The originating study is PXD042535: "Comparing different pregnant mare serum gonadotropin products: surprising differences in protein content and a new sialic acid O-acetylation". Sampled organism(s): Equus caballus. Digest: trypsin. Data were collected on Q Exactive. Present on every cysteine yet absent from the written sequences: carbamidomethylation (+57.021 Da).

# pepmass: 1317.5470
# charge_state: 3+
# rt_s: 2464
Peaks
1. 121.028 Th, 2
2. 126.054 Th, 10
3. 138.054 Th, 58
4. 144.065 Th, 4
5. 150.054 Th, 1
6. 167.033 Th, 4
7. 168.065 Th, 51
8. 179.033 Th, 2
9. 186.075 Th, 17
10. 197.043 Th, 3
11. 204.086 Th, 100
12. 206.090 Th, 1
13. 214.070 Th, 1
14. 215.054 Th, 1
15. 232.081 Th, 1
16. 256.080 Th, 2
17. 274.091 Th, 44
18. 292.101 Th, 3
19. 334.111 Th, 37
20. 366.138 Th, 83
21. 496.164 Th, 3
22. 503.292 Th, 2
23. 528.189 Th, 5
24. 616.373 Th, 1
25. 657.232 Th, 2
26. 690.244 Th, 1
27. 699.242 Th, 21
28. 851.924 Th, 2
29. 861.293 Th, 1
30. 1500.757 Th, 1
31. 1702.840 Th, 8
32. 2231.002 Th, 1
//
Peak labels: nothing assigned
Shortlist: unknown